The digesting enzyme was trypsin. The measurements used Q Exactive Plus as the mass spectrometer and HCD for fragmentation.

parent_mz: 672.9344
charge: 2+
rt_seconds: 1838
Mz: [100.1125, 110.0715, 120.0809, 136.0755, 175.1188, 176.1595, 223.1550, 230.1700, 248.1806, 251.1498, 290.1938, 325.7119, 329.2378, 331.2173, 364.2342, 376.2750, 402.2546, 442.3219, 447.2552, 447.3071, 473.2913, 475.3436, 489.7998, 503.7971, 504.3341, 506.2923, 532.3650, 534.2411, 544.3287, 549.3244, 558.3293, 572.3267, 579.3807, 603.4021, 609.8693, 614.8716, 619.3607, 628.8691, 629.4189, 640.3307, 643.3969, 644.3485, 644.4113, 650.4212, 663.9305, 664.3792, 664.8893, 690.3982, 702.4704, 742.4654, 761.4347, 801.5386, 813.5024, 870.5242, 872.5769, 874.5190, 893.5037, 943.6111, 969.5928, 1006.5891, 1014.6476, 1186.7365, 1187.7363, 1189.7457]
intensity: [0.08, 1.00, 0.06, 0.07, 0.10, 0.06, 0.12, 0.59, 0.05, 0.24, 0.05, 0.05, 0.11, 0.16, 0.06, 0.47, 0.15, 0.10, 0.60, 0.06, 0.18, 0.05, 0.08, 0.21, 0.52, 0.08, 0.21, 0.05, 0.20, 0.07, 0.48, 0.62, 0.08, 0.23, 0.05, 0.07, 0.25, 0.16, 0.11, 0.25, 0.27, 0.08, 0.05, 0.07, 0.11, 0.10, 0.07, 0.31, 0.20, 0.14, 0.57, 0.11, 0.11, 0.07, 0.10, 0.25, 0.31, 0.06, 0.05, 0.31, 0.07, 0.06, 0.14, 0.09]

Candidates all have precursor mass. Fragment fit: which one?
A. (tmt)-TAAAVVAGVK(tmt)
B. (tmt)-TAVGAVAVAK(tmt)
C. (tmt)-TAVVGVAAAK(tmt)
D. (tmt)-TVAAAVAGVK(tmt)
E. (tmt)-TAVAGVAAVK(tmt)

A ((tmt)-TAAAVVAGVK(tmt)). The matched b and y ions number 18 for A, 7 for B, 7 for C, 12 for D and 8 for E.

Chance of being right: 99%
Fragment assignments:
m/z 376.2750: y1
m/z 475.3436: y2
m/z 532.3650: y3
m/z 603.4021: y4
m/z 702.4704: y5
m/z 801.5386: y6
m/z 872.5769: y7
m/z 943.6111: y8
m/z 1014.6476: y9
m/z 331.2173: b1
m/z 402.2546: b2
m/z 473.2913: b3
m/z 544.3287: b4
m/z 643.3969: b5
m/z 742.4654: b6
m/z 813.5024: b7
m/z 870.5242: b8
m/z 969.5928: b9
m/z 663.9305: parent-H2O++
m/z 230.1700: cleaved tag